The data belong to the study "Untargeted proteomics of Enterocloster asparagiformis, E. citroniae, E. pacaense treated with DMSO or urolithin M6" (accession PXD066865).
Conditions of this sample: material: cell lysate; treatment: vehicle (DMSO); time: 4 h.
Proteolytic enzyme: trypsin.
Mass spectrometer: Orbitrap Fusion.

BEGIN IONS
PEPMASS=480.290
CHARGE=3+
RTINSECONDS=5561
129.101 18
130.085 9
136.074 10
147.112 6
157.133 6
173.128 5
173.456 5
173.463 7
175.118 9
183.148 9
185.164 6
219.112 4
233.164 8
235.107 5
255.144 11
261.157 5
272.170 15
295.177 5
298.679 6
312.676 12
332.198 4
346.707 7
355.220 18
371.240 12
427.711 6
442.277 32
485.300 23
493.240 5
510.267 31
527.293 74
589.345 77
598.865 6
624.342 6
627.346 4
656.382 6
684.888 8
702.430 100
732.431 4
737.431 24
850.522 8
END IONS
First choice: KIGNNPIIFAVPR, probability 0.70; else KIGNNPLIFAVPR, probability 0.30
Peak identities (top candidate): 702.430 (y6) | 589.345 (y5) | 527.293 (b5) | 442.277 (y4) | 510.267 (b5-NH3) | 737.431 (b7) | 272.170 (y2) | 312.676 (b6++) | 371.240 (y3) | 255.144 (y2-NH3) | 175.118 (y1) | 850.522 (b8) | 233.164 (int. IF-CO) | 624.342 (b6) | 295.177 (y5++) | 261.157 (int. IF) | 219.112 (int. FA) | 332.198 (int. IFA)